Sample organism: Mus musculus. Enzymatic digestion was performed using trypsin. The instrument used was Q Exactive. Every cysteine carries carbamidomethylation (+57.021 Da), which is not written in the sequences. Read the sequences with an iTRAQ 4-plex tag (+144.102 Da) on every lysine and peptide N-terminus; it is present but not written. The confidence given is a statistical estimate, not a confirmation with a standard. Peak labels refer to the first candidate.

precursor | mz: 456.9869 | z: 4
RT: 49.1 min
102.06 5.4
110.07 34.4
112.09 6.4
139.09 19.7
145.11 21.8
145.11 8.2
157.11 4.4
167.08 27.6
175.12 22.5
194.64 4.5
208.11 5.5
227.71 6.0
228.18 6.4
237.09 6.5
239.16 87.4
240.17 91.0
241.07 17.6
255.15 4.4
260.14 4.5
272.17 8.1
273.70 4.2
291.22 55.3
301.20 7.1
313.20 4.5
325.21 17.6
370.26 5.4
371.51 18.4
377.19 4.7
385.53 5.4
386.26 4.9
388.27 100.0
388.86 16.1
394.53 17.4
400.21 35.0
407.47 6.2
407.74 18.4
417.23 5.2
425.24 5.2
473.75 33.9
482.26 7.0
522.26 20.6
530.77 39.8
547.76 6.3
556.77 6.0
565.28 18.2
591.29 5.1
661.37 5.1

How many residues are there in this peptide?
12 amino acid residues.

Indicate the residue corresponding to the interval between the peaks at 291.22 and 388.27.
A gap of 97.05 fits proline (P), residue mass 97.05.

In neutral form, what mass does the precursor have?
1823.918 Da, from (m/z − 1.00728) × 4.

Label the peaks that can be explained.
291.22  y1+
388.27  y2+
194.64  y2++
260.14  b1+
661.37  b3+
473.75  b6++
530.77  b7++
370.26  y2-H2O+
522.26  b7-NH3++
565.28  b8-H3PO4++
102.06  imm(E)
145.11  whole tag

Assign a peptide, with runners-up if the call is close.
DKENGNNS[Phospho]PLPK (prob. 0.99)

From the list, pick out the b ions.
b1, b3, b6 and b7.

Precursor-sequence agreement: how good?
Against the calculated m/z of 456.9859, the error is +2.2 ppm.

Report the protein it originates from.
Protein FAM117B (Fam117b, Q3U3E2), residues 437 to 448.